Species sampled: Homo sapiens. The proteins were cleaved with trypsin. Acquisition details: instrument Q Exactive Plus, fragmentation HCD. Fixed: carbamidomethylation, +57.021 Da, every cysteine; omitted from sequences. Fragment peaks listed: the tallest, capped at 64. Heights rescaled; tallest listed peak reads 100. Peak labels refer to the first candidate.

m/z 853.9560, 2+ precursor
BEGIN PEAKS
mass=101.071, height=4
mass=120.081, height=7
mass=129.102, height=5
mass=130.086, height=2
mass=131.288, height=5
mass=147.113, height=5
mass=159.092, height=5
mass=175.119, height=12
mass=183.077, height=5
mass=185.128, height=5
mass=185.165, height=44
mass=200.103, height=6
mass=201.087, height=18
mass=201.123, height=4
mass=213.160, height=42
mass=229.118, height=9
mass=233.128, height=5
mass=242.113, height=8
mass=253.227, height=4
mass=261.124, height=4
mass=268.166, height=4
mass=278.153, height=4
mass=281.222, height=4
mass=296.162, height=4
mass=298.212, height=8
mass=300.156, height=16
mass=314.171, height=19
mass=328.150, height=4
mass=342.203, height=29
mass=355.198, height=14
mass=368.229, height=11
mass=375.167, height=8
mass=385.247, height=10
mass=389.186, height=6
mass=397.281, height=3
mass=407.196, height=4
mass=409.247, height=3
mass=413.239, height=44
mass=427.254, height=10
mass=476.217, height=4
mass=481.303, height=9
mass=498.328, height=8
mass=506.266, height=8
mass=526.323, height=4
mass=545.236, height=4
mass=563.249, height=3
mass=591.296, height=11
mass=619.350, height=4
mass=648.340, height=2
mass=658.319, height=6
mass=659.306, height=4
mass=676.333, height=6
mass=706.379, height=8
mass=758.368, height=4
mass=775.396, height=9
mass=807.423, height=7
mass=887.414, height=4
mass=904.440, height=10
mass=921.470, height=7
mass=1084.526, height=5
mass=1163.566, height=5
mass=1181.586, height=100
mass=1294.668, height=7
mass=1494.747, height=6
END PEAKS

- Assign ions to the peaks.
  y1 147.113
y2 278.153
y3 407.196
y4 506.266
y5 619.350
y6 706.379
y7 807.423
y8 921.470
y9 1084.526
y10 1181.586
y10(2+) 591.296
y11 1294.668
y13 1494.747
b2 213.160
b3 342.203
b4 413.239
b5 526.323
y1-18 129.102
y1-17 130.086
y2-17 261.124
y3-18 389.186
y8-17 904.440
y10-18 1163.566
a2 185.165
a4 385.247
a5 498.328
int. EA-18 183.077
int. AL 185.128
int. EA 201.087
int. SL 201.123
int. VE 229.118
int. EAL-18 296.162
int. VEA 300.156
int. EAL 314.171
int. PYN 375.167
int. PYNTS 563.249
int. PYNTSL 676.333

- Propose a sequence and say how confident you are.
  LVEALPYNTSLVEMK 99%

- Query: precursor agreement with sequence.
  +0.8 ppm, based on a calculated m/z of 853.9553.

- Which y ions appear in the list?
  y1, y2, y3, y4, y5, y6, y7, y8, y9, y10, y11 and y13.